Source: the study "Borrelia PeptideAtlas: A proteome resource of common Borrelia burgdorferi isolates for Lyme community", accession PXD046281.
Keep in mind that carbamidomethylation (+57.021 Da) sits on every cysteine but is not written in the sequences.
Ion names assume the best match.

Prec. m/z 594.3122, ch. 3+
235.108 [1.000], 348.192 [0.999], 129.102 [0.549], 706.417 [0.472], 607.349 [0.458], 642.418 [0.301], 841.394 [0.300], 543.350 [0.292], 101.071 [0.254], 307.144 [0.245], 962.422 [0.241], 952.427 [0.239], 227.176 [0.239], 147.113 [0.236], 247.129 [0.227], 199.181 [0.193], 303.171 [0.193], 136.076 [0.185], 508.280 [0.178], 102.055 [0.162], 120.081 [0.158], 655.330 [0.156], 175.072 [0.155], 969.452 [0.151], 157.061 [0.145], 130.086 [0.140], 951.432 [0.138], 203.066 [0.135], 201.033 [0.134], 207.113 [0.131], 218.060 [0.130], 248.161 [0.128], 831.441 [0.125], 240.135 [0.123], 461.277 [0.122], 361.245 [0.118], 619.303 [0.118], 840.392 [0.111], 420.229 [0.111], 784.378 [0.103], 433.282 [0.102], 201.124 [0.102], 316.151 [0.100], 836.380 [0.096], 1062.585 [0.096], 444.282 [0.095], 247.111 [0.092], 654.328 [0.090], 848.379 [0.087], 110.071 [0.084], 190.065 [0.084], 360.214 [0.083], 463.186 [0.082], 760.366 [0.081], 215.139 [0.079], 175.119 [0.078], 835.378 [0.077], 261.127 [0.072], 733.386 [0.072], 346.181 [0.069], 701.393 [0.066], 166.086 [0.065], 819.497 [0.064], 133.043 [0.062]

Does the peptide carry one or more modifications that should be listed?
Yes, specifically oxidation on M4 and oxidation on M12.

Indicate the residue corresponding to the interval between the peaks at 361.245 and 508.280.
The difference is 147.035, which corresponds to methionine (M) with oxidation, residue mass 147.035.

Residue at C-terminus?
K (lysine).

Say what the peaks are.
147.113: y1 +K, 248.161: y2 +T, 361.245: y3 +L, 508.280: y4 +M[+15.9949], 607.349: y5 +V, 706.417: y6 +V, 819.497: y7 +I, 1062.585: y9 +EN, 733.386: y12++ +M[+15.9949]QK, 203.066: b2 +SD, 316.151: b3 +L, 463.186: b4 +M[+15.9949], 848.379: b7 +QKE, 962.422: b8 +N, 129.102: y1-H2O, 130.086: y1-NH3, 444.282: y4-CH4SO, 543.350: y5-CH4SO, 642.418: y6-CH4SO, 701.393: y12-CH4SO++, 784.378: b7-CH4SO, 175.072: a2, 346.181: int(VVM[+15.9949]), 101.071: imm(Q), 102.055: imm(E)

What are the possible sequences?
SDLM[+15.9949]QKENIVVM[+15.9949]LTK (prob. 99%)